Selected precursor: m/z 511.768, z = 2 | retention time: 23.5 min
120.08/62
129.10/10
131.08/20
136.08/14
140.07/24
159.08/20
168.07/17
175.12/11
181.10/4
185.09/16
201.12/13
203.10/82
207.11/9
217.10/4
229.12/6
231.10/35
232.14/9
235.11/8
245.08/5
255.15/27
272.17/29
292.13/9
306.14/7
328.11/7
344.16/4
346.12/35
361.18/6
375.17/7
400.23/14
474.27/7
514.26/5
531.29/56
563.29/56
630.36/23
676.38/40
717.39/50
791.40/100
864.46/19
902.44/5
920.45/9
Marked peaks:
m/z 175.12: y1 +R
m/z 361.18: y2 +E[Carbamidomethyl]
m/z 474.27: y3 +L
m/z 531.29: y4 +G
m/z 630.36: y5 +V
m/z 717.39: y6 +S
m/z 864.46: y7 +F
m/z 159.08: b2 +SA
m/z 306.14: b3 +F
m/z 344.16: y2-NH3
m/z 514.26: y4-NH3
m/z 375.17: b4-H2O
m/z 131.08: a2
m/z 120.08: immonium F
Top candidate: SAFSVGLE[Carbamidomethyl]R, 0.75; alternatively another sequence or form, 0.25
Precursor neutral mass: 1021.521 Da

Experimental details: Cleaved with trypsin. These spectra were measured on Q Exactive.